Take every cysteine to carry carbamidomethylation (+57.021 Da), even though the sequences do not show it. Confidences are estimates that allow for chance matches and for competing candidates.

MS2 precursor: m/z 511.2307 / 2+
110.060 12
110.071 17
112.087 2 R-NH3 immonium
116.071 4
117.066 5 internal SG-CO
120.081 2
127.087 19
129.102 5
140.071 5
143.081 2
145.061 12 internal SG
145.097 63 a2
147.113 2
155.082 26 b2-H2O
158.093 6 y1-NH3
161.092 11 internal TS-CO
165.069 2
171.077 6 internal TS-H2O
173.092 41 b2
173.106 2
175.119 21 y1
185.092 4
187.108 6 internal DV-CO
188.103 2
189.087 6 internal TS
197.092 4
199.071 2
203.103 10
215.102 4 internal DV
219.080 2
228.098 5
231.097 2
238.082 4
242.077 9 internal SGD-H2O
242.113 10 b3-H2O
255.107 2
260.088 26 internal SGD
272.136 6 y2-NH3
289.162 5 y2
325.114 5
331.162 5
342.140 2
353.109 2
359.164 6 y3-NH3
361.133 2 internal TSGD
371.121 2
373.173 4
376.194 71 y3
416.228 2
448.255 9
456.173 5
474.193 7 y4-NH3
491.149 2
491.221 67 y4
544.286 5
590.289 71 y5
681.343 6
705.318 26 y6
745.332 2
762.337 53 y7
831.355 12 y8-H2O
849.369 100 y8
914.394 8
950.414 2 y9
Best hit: ATSGDVDSNR
ID confidence: near certain
Formula: C38H64N14O19
Calculated mass: 1020.4472 Da
Precursor error: -0.4 ppm
Explained intensity: 81%
Bonds covered: 9 of 9
Residues whose order the peaks leave open: none

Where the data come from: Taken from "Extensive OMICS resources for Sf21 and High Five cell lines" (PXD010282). The study covers Spodoptera frugiperda and Trichoplusia ni. Recorded for this sample: strain: Sf21; material: cells; extract: tryptic peptides, high pH reversed-phase prefractionated; method: MaxQuant Andromeda peak list, HCD FTMS. Digestion: trypsin. Charge deconvolution was applied to those fragments whose charge was readable.